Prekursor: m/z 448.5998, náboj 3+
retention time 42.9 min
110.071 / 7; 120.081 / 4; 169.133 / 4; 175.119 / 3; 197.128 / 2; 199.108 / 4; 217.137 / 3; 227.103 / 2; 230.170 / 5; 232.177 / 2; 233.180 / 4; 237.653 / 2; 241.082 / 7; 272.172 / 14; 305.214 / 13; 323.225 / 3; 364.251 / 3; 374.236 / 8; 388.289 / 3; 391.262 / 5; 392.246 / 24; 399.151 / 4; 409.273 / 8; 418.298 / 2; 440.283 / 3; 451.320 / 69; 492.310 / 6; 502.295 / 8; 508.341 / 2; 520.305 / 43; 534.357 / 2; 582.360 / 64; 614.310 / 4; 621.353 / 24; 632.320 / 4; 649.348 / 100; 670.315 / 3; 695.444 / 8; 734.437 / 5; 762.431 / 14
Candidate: [TMTpro]-AGESLMK[TMTpro] (toss-up) or [TMTpro]-AGSELMK[TMTpro] (long shot)
The order of two neighbouring residues is in doubt.
Precursor neutral mass: 1342.778 Da
What each peak is for the first candidate:
110.071 / 7 [?]; 120.081 / 4 [?]; 169.133 / 4 [?]; 175.119 / 3 [?]; 197.128 / 2 [?]; 199.108 / 4 [?]; 217.137 / 3 [?]; 227.103 / 2 [?]; 230.170 / 5 [?]; 232.177 / 2 [?]; 233.180 / 4 [?]; 237.653 / 2 [?]; 241.082 / 7 [?]; 272.172 / 14 [?]; 305.214 / 13 [cleaved tag]; 323.225 / 3 [?]; 364.251 / 3 [?]; 374.236 / 8 [?]; 388.289 / 3 [?]; 391.262 / 5 [?]; 392.246 / 24 [?]; 399.151 / 4 [?]; 409.273 / 8 [?]; 418.298 / 2 [?]; 440.283 / 3 [?]; 451.320 / 69 [y1]; 492.310 / 6 [?]; 502.295 / 8 [?]; 508.341 / 2 [?]; 520.305 / 43 [?]; 534.357 / 2 [?]; 582.360 / 64 [y2]; 614.310 / 4 [?]; 621.353 / 24 [a4]; 632.320 / 4 [?]; 649.348 / 100 [b4]; 670.315 / 3 [?]; 695.444 / 8 [y3]; 734.437 / 5 [a5]; 762.431 / 14 [b5]

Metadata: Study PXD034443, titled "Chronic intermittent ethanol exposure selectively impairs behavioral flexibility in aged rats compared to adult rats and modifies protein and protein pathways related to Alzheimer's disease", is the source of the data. The biological material was derived from Rattus norvegicus. Experimental condition: material: hippocampus; time: aged (70 weeks old at start); tmt mix: ethanol gavage and water gavage rats; fraction: 3. Protease used: trypsin. Run on Q Exactive HF.